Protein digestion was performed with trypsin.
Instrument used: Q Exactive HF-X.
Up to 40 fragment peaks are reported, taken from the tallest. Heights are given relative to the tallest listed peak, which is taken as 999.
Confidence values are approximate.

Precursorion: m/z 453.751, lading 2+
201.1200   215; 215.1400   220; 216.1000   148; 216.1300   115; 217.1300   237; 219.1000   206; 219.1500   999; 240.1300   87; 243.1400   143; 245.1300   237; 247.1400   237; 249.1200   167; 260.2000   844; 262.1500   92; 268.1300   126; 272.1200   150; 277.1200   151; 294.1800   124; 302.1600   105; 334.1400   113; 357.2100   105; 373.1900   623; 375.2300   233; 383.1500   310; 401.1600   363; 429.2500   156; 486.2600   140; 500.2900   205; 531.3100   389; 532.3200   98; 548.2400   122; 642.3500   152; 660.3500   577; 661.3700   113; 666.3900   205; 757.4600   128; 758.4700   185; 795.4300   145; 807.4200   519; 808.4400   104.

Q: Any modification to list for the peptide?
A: Modifications to report: none.

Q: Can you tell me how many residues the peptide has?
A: Residues: 8.

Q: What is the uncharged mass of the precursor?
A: Take the m/z, subtract 1.00728, multiply what remains by 2, and you get 905.487 Da.

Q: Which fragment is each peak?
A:
  260.2000 y2+
  375.2300 y3+
  531.3100 y5+
  660.3500 y6+
  807.4200 y7+
  247.1400 b2+
  357.2100 y3-H2O+
  642.3500 y6-H2O+
  219.1500 a2+
  272.1200 int. GVD
  334.1400 int. FEG

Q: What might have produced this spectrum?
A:
* VFEGVDIK 98%